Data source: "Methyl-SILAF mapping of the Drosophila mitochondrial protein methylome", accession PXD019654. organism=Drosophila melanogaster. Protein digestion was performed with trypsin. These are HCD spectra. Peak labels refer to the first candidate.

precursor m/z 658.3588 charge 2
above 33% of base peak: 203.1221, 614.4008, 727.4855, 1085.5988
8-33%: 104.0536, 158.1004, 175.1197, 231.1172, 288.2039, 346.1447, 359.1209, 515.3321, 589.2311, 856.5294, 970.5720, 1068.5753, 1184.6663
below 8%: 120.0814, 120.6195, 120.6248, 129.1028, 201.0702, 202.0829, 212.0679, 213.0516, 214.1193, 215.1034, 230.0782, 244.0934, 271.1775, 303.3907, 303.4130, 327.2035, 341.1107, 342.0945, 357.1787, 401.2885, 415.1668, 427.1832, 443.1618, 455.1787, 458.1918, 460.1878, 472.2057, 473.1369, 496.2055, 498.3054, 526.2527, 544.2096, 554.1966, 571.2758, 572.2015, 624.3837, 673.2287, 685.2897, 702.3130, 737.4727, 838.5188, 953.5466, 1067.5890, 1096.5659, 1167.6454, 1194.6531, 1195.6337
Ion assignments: {"y1 +R": 175.1197, "y2 +L": 288.2039, "y3 +I": 401.2885, "y4 +N": 515.3321, "y5 +V": 614.4008, "y6 +I": 727.4855, "y7 +E": 856.5294, "y8 +N": 970.5720, "y9 +D": 1085.5988, "y10 +V": 1184.6663, "b2 +MV": 231.1172, "b3 +D": 346.1447, "b4 +N": 460.1878, "b5 +E": 589.2311, "b6 +I": 702.3130, "y2-NH3": 271.1775, "y4-NH3": 498.3054, "y7-H2O": 838.5188, "y8-NH3": 953.5466, "y9-H2O": 1067.5890, "y9-NH3": 1068.5753, "y10-NH3": 1167.6454, "b4-NH3": 443.1618, "b5-NH3": 572.2015, "b6-NH3": 685.2897, "a2": 203.1221, "DN-CO internal": 202.0829, "VN internal": 214.1193, "VD internal": 215.1034, "DN internal": 230.0782, "NE internal": 244.0934, "IVN internal": 327.2035, "DNE-H2O internal": 341.1107, "NEI internal": 357.1787, "DNE internal": 359.1209, "VDNE internal": 458.1918, "DNEI internal": 472.2057, "immonium M": 104.0536}
Putative IDs:
#1 MVDNEIVNILR	99%
Modifications: none; Formula: C56H98N16O18S; Precursor mass error: +4.9 ppm; Intensity explained: 85%; Backbone bonds with an ion: 10 of 10; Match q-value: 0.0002; Measured neutral mass: 1314.703 Da